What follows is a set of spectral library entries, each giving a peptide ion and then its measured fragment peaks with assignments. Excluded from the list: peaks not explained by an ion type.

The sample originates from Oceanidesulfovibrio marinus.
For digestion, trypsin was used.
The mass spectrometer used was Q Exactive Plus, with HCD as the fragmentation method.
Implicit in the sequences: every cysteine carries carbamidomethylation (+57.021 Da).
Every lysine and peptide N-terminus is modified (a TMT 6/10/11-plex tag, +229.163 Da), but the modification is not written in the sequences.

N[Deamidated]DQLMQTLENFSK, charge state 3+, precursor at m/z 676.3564
mz 1061.512 intens 8 [b7]
mz 1043.501 intens 13 [b7-H2O]
mz 966.544 intens 5 [y6]
mz 960.467 intens 15 [b6]
mz 853.461 intens 35 [y5]
mz 836.434 intens 12 [y5-NH3]
mz 835.453 intens 6 [y5-H2O]
mz 832.407 intens 49 [b5]
mz 804.413 intens 5 [a5]
mz 724.419 intens 41 [y4]
mz 707.392 intens 8 [y4-NH3]
mz 701.365 intens 79 [b4]
mz 673.375 intens 12 [a4]
mz 610.376 intens 30 [y3]
mz 588.282 intens 25 [b3]
mz 463.307 intens 82 [y2]
mz 460.224 intens 7 [b2]
mz 376.275 intens 100 [y1]
mz 345.197 intens 13 [b1]
mz 260.106 intens 11 [MQ internal]
mz 244.092 intens 6 [DQ internal]
mz 243.134 intens 8 [LE internal]
mz 230.170 intens 54 [tag ion]
mz 230.113 intens 9 [QT internal]
mz 215.139 intens 17 [TL internal]
mz 212.103 intens 29 [QT-H2O internal]
mz 197.128 intens 5 [TL-H2O internal]
mz 187.144 intens 10 [TL-CO internal]
mz 120.081 intens 58 [Imm-F]
mz 104.053 intens 38 [Imm-M]
mz 102.055 intens 7 [Imm-E]
mz 101.071 intens 17 [Imm-Q]
Posterior probability: 0.99

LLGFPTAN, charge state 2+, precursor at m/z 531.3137
mz 929.566 intens 3 [b7]
mz 911.555 intens 2 [b7-H2O]
mz 901.566 intens 3 [a7]
mz 858.528 intens 13 [b6]
mz 840.518 intens 13 [b6-H2O]
mz 830.535 intens 4 [a6]
mz 757.481 intens 2 [b5]
mz 660.427 intens 100 [b4]
mz 632.433 intens 27 [a4]
mz 513.359 intens 49 [b3]
mz 456.337 intens 12 [b2]
mz 402.198 intens 13 [y4]
mz 385.169 intens 6 [y4-NH3]
mz 384.187 intens 3 [y4-H2O]
mz 343.253 intens 15 [b1]
mz 315.259 intens 6 [a1]
mz 305.145 intens 2 [y3]
mz 270.144 intens 4 [PTA internal]
mz 252.134 intens 8 [PTA-H2O internal]
mz 230.170 intens 15 [tag ion]
mz 204.098 intens 28 [y2]
mz 199.107 intens 10 [PT internal]
mz 187.071 intens 21 [y2-NH3]
mz 186.087 intens 2 [y2-H2O]
mz 181.097 intens 38 [PT-H2O internal]
mz 173.092 intens 2 [TA internal]
mz 171.113 intens 11 [LG internal]
mz 155.081 intens 4 [TA-H2O internal]
mz 133.061 intens 65 [y1]
mz 120.081 intens 41 [Imm-F]
Posterior probability: 0.99

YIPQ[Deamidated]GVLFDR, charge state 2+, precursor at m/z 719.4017
mz 1263.683 intens 12 [b9]
mz 1045.570 intens 9 [y9]
mz 1001.587 intens 6 [b7]
mz 932.483 intens 60 [y8]
mz 915.463 intens 3 [y8-NH3]
mz 914.473 intens 3 [y8-H2O]
mz 888.501 intens 10 [b6]
mz 835.429 intens 9 [y7]
mz 789.436 intens 7 [b5]
mz 732.412 intens 8 [b4]
mz 706.389 intens 15 [y6]
mz 506.317 intens 67 [b2]
mz 496.276 intens 4 [PQ[Deamidated]GVL internal]
mz 478.322 intens 17 [a2]
mz 466.745 intens 6 [y8²⁺]
mz 420.186 intens 9 [y3-NH3]
mz 393.233 intens 76 [b1]
mz 365.238 intens 17 [a1]
mz 290.146 intens 4 [y2]
mz 273.119 intens 8 [y2-NH3]
mz 230.170 intens 76 [tag ion]
mz 227.102 intens 5 [PQ[Deamidated] internal]
mz 211.144 intens 11 [IP internal]
mz 183.149 intens 11 [IP-CO internal]
mz 175.119 intens 100 [y1]
mz 158.092 intens 7 [y1-NH3]
mz 136.076 intens 33 [Imm-Y]
mz 120.081 intens 30 [Imm-F]
mz 112.087 intens 6 [Imm-R-NH3]
Posterior probability: 0.99